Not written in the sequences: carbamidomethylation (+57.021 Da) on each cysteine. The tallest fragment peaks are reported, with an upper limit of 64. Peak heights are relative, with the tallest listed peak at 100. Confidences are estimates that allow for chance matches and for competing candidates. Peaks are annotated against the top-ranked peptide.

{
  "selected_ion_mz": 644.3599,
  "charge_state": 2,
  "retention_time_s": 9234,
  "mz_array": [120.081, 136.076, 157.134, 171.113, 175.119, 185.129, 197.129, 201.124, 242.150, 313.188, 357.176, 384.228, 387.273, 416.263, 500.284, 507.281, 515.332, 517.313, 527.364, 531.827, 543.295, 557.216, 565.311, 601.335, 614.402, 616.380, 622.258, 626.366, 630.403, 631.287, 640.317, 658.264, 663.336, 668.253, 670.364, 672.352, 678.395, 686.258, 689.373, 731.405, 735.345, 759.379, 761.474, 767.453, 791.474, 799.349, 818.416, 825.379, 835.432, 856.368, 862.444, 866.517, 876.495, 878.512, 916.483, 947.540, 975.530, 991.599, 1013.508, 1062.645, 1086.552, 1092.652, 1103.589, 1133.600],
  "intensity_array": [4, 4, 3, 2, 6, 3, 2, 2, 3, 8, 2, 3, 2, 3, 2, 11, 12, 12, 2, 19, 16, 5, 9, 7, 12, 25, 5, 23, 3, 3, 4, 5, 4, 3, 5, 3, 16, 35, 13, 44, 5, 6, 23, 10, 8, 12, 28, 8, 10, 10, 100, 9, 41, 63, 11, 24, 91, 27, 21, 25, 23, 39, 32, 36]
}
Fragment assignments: 175.119 (y(1) +R) | 416.263 (y(3) +LQ) | 517.313 (y(4) +T) | 616.380 (y(5) +V) | 731.405 (y(6) +D) | 862.444 (y(7) +M) | 975.530 (y(8) +L) | 1103.589 (y(9) +Q) | 185.129 (b(2) +AL) | 313.188 (b(3) +Q) | 500.284 (y(4)-NH3) | 543.295 (y(9)-H2O²⁺) | 157.134 (a(2))
Plausible peptides:
* ALQLMDVTLQR: 99%
Error: +2.8 ppm; Backbone bonds with an ion: 8 of 10; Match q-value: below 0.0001; Protein match: Uncharacterized protein (BN1205_008770, B9PVQ3); Position in protein: 15-25; Observed mass: 1286.705 Da; Stretches of unproven order: A1-L2, L9-Q10
Apparently also in the isolation window: HSM[Oxidation]GQEIGEADFVNIIR (3+), giving 515.332 (y(4)) | 557.216 (b(5)) | 614.402 (y(5)) | 686.258 (b(6)) | 761.474 (y(6)) | 856.368 (b(8)) | 876.495 (y(7)) | 1133.600 (y(10))

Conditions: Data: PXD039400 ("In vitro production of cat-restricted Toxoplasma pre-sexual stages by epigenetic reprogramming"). Species listed for the study: Homo sapiens and Toxoplasma gondii RH. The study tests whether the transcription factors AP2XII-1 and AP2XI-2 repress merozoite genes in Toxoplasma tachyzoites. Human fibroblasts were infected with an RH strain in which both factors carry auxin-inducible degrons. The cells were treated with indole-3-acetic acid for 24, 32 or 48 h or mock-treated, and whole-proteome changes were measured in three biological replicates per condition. Recorded for this sample: strain: RH AP2XII-1 mAID / AP2XI-2 mAID; material: infected human foreskin fibroblast cells; genotype: AP2XII-1 and AP2XI-2 conditional double knockdown (auxin-inducible degron); treatment: indole-3-acetic acid (AP2 depletion); time: 48 h; medium: DMEM with 10% fetal bovine serum. The peptides result from digestion with trypsin. Which instrument? Q Exactive HF.